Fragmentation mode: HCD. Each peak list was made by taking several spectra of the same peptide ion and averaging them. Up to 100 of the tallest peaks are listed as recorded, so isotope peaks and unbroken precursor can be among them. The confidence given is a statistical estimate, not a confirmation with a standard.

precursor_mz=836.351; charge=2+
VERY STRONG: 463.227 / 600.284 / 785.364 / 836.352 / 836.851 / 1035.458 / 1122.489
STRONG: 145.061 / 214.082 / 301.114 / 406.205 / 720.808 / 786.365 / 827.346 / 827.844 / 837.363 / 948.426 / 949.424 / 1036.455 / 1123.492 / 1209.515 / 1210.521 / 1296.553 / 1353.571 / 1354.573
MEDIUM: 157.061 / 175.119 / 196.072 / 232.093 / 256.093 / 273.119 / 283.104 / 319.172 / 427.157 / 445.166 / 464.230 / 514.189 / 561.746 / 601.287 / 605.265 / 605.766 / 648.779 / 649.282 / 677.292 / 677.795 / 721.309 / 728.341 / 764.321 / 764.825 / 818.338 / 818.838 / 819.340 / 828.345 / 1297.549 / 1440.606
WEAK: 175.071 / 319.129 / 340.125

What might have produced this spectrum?
1. GSSSGSSSSYGQHGSGSR 0.99

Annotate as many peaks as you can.
175.119: y1+; 319.172: y3+; 406.205: y4+; 463.227: y5+; 600.284: y6+; 728.341: y7+; 785.364: y8+; 948.426: y9+; 1035.458: y10+; 1122.489: y11+; 561.746: y11++; 1296.553: y13+; 648.779: y13++; 1440.606: y15+; 720.808: y15++; 764.321: y16++; 145.061: b2+; 232.093: b3+; 319.129: b4+; 214.082: b3-H2O+; 301.114: b4-H2O+; 445.166: b6-H2O+; 827.346: precursor-H2O++; 836.352: precursor++; 157.061: internal SS-H2O; 175.071: internal SS; 464.230: y5+ isotope; 601.287: y6+ isotope; 649.282: y13++ isotope; 721.309: y15++ isotope; 764.825: y16++ isotope; 786.365: y8+ isotope; 827.844: precursor-H2O++ isotope; 828.345: precursor-H2O++ 2nd isotope; 836.851: precursor++ isotope; 837.363: precursor++ 2nd isotope; 949.424: y9+ isotope; 1036.455: y10+ isotope; 1123.492: y11+ isotope; 1297.549: y13+ isotope

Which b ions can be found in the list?
b2, b3 and b4.

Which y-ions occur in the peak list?
y1, y3, y4, y5, y6, y7, y8, y9, y10, y11, y13, y15 and y16.

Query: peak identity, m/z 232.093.
The peak at m/z 232.093 is the ion b3+, which here means the first 3 residues (GSS), charge 1+.